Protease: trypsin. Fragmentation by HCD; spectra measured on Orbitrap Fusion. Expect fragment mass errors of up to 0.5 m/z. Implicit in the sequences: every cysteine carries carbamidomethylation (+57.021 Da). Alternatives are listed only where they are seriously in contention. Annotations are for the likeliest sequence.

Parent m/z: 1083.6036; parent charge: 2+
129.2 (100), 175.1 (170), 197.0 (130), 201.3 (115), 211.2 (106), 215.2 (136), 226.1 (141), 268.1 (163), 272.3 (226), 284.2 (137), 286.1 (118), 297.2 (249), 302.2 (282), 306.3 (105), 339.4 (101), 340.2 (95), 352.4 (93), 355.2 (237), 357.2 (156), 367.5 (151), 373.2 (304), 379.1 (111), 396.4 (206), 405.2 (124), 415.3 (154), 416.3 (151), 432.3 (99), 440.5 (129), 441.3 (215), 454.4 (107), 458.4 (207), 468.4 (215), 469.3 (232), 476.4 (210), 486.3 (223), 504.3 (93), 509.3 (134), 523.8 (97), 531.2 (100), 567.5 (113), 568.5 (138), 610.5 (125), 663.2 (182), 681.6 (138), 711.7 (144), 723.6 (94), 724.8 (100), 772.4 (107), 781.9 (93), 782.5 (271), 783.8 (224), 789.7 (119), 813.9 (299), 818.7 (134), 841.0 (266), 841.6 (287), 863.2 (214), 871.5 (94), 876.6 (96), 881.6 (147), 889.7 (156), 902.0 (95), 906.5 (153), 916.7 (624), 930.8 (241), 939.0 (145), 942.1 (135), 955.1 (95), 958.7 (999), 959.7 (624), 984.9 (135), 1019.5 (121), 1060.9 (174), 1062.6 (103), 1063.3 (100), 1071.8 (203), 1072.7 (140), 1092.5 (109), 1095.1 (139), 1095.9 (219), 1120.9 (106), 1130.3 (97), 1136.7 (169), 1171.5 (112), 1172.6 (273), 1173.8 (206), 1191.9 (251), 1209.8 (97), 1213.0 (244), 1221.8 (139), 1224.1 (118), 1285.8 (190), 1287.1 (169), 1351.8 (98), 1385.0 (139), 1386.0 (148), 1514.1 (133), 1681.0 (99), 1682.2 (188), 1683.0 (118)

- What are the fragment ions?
  175.1: y1 | 215.2: b2 | 286.1: b3 | 306.3: y2 | 405.2: y3 | 415.3: b4 | 458.4: a5 or y4-H2O | 468.4: b5-H2O | 476.4: y4 | 486.3: b5 | 782.5: b9 | 841.0: y17²⁺ | 876.6: y18²⁺ | 881.6: b10 | 958.7: y9 | 959.7: y9+i | 1071.8: y10 | 1072.7: y10+i | 1172.6: y11 | 1173.8: y11+i | 1285.8: y12 | 1681.0: y17

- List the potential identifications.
  LTAEAPAGAVLTLPSQGLAVMR, 99%

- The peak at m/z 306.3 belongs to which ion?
  The peak at m/z 306.3 belongs to y2, i.e. the last 2 residues (MR), charge 1+.

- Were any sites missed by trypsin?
  No site was missed.